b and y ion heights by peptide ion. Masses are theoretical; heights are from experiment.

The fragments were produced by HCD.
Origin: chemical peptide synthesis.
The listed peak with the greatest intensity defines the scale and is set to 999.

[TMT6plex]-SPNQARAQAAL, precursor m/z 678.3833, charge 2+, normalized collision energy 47
132.102	180	y1+
203.139	150	y2+
317.202	999	b1+
402.235	40	y4+
414.255	40	b2+
442.251	220	b6++
528.298	629	b3+
541.799	100	b8++
577.317	60	b9++
612.836	30	b10++
629.373	140	y6+
656.357	529	b4+
700.410	140	y7+
727.394	290	b5+
828.469	110	y8+
942.512	120	y9+
1039.564	490	y10+

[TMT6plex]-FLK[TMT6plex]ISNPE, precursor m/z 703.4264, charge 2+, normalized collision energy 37
245.113	649	y2+
359.156	40	y3+
377.239	240	b1+
480.836	270	b4++
490.323	140	b2+
524.352	430	b5++
581.373	999	b6++
629.900	80	b7++
847.581	70	b3+
916.530	50	y6+
960.665	40	b4+
1029.614	50	y7+
1047.697	30	b5+
1161.740	80	b6+

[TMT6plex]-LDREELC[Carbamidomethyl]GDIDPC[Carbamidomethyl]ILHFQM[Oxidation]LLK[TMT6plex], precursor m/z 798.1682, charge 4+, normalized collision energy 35
307.695	10	b3++
343.254	40	b1+
376.276	240	y1+
436.737	40	b5++
458.281	60	b2+
489.360	180	y2+
493.279	20	b6++
573.295	30	b7++
581.336	80	y7++
601.805	10	b8++
602.444	130	y3+
637.878	20	y8++
659.319	310	b9++
715.861	90	b10++
722.689	60	b16+++
749.479	60	y4+
771.712	30	b17+++
773.374	999	b11++
814.398	30	b18+++
821.901	50	b12++
822.962	80	y11++
877.538	80	y5+
901.916	270	b13++
958.458	150	b14++
1015.000	150	b15++
1024.606	80	y6+
1161.665	30	y7+
1317.631	40	b9+
1430.715	10	b10+
1545.742	60	b11+

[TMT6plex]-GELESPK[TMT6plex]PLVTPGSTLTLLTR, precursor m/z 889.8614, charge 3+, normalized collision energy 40
175.119	340	y1+
276.167	70	y2+
287.192	140	b1+
389.251	100	y3+
416.234	539	b2+
502.335	100	y4+
529.318	270	b3+
600.355	999	b7++
603.382	100	y5+
648.882	90	b8++
658.361	709	b4+
705.424	589	b9++
716.466	70	y6+
745.393	500	b5+
754.958	490	b10++
805.482	420	b11++
817.514	80	y7+
842.446	40	b6+
882.519	50	b13++
926.035	50	b14++
961.568	150	y9+
962.096	110	y16++
976.559	80	b15++
1005.612	120	y17++
1033.101	50	b16++
1058.620	869	y10+
1083.625	40	b17++
1159.668	420	y11+
1199.704	100	b7+
1247.233	50	b20++
1258.737	290	y12+
1371.821	130	y13+
1409.840	40	b9+
1468.873	899	y14+

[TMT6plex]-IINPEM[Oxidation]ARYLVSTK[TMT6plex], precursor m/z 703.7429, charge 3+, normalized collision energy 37
343.254	999	b1+
376.276	619	y1+
456.338	523	b2+
477.323	285	y2+
548.340	95	y7++
564.355	809	y3+
570.381	904	b3+
583.858	285	y8++
585.829	95	b8++
657.376	95	y9++
663.424	619	y4+
770.424	95	y11++
776.508	285	y5+
796.477	523	b5+
827.445	95	y12++
883.987	238	y13++
939.571	380	y6+

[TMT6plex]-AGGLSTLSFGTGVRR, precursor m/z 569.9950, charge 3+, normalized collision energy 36
120.081	440	F immonium
166.114	10	y2++
175.119	799	y1+
244.159	40	y4++
294.682	60	y5++
301.207	120	b1+
323.193	110	y6++
331.220	30	y2+
358.229	40	b2+
396.727	170	y7++
415.250	290	b3+
440.243	210	y8++
487.310	80	y4+
496.785	110	y9++
528.334	450	b4+
547.309	80	y10++
588.358	100	y5+
590.825	60	y11++
615.366	500	b5+
645.379	270	y6+
647.367	30	y12++
675.878	70	y13++
704.389	240	y14++
716.414	999	b6+
767.433	430	b14++
792.448	190	y7+
829.498	210	b7+
879.480	280	y8+
916.530	260	b8+
992.564	60	y9+
1063.599	20	b9+
1093.611	20	y10+
1120.620	40	b10+
1180.643	40	y11+
1221.668	20	b11+
1377.758	30	b13+

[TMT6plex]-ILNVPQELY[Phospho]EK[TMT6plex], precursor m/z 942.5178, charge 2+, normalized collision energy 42
343.254	599	b1+
376.276	320	y1+
456.338	420	b2+
505.318	140	y2+
570.381	999	b3+
669.450	230	b4+
748.348	90	y3+
861.432	70	y4+
894.561	20	b6+
1023.604	30	b7+
1215.586	120	y7+